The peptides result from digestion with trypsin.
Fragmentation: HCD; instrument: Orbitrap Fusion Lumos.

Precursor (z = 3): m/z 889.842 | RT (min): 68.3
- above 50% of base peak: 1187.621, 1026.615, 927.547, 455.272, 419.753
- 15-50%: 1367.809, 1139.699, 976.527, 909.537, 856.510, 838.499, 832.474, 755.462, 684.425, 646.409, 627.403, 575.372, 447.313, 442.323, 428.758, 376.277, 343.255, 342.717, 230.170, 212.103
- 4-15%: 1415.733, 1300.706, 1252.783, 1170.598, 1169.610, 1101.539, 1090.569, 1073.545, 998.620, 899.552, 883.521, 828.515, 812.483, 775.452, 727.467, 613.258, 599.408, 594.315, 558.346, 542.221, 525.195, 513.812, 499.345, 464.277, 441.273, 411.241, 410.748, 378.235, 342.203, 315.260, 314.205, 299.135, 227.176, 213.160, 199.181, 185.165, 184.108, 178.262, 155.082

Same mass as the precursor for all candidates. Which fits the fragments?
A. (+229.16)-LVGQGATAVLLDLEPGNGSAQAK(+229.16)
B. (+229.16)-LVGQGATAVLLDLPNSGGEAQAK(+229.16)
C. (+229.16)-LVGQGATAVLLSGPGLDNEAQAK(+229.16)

Candidate B.

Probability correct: 99%
Ions assigned: 376.277 -> y1 +K(+229.16) | 447.313 -> y2 +A | 575.372 -> y3 +Q | 646.409 -> y4 +A | 775.452 -> y5 +E | 832.474 -> y6 +G | 976.527 -> y8 +SG | 1090.569 -> y9 +N | 1187.621 -> y10 +P | 594.315 -> y10++ | 1300.706 -> y11 +L | 1415.733 -> y12 +D | 343.255 -> b1 +(+229.16)-L | 442.323 -> b2 +V | 499.345 -> b3 +G | 627.403 -> b4 +Q | 684.425 -> b5 +G | 755.462 -> b6 +A | 856.510 -> b7 +T | 927.547 -> b8 +A | 1026.615 -> b9 +V | 1139.699 -> b10 +L | 1252.783 -> b11 +L | 1367.809 -> b12 +D | 558.346 -> y3-NH3 | 1073.545 -> y9-NH3 | 1169.610 -> y10-H2O | 1170.598 -> y10-NH3 | 838.499 -> b7-H2O | 909.537 -> b8-H2O | 315.260 -> a1 | 599.408 -> a4 | 727.467 -> a6 | 828.515 -> a7 | 899.552 -> a8 | 998.620 -> a9 | 184.108 -> internal-PN-CO | 185.165 -> internal-VL-CO | 199.181 -> internal-LL-CO | 212.103 -> internal-PN | 213.160 -> internal-VL | 227.176 -> internal-LL | 299.135 -> internal-PNS | 342.203 -> internal-LLD | 441.273 -> internal-VLLD | 542.221 -> internal-PNSGGE | 230.170 -> cleaved tag